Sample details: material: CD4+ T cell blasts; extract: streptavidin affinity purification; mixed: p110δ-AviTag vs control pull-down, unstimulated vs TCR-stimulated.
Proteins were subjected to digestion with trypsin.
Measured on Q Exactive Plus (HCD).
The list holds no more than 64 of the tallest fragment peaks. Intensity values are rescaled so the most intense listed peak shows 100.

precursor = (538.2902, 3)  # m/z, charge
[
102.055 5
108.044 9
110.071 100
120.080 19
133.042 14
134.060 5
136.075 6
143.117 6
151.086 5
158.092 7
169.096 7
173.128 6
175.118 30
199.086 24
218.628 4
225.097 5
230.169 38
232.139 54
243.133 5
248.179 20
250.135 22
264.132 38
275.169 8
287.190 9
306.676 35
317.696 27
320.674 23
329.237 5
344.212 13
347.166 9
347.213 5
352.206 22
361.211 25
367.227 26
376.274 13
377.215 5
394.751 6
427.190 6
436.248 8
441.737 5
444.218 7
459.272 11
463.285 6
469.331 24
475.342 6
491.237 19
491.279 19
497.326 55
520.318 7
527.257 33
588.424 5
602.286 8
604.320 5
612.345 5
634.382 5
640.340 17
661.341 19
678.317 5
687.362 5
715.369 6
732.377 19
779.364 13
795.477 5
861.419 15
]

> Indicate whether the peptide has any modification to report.
Yes. Present: a TMT 6/10/11-plex tag on the N-terminus and deamidation on N11.

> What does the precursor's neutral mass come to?
1611.849 Da, the result of (m/z minus 1.00728) times 3.

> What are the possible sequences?
(tmt)-GPIHSLTFSPN(deam)GR - almost certain, 99%

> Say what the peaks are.
y1 175.118 | y2 232.139 | y3 347.166 | y4 444.218 | y6 678.317 | y7 779.364 | b1 287.190 | b3 497.326 | b4 634.382 | b4²⁺ 317.696 | b5²⁺ 361.211 | y1-NH3 158.092 | y4-NH3 427.190 | b5-H2O²⁺ 352.206 | b7-H2O²⁺ 459.272 | a3 469.331 | int. HS 225.097 | imm(H) 110.071 | imm(F) 120.080 | tag ion 230.169

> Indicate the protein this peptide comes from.
Transcription initiation factor TFIID subunit 5 (Taf5, Q8C092), residues 671 to 683.

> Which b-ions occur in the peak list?
b1, b3, b4 and b5.

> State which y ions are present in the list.
y1, y2, y3, y4, y6 and y7.